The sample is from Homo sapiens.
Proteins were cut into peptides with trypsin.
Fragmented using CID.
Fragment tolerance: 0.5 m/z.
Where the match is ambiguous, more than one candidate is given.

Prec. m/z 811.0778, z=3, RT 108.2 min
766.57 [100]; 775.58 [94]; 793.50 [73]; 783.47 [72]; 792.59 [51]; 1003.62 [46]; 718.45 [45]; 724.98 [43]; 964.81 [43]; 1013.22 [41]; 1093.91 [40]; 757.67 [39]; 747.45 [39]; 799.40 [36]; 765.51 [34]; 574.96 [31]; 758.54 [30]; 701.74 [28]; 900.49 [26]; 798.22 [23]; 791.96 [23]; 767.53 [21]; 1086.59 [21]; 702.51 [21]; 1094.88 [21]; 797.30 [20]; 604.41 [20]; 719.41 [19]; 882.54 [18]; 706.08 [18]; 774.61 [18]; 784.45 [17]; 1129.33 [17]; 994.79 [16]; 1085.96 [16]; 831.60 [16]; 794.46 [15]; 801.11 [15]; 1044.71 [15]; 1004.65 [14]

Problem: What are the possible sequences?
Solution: IESSSPTVVEGQTLD[Carbamidomethyl]LNC[Carbamidomethyl]VVAR (prob. 0.85); or other (prob. 0.15)

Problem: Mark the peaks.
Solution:
y5	604.41
y6	718.45
y7	831.60
y8	1003.62
y13^2	766.57
y17^2	964.81
b9	900.49
b11	1086.59
b15^2	801.11
b18^2	994.79
b20^2	1093.91
b21^2	1129.33
b8-H2O	783.47
b9-H2O	882.54
b14-H2O^2	706.08
b15-H2O^2	791.96
y6 isotope	719.41
b8-H2O isotope	784.45
y8 isotope	1004.65

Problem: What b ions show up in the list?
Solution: b9, b11, b15, b18, b20 and b21.

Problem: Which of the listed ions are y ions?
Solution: y5, y6, y7, y8, y13 and y17.

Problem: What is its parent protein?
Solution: Basement membrane-specific heparan sulfate proteoglycan core protein (HSPG2, P98160), residues 2634 to 2655.

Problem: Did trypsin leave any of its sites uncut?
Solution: Count: 0.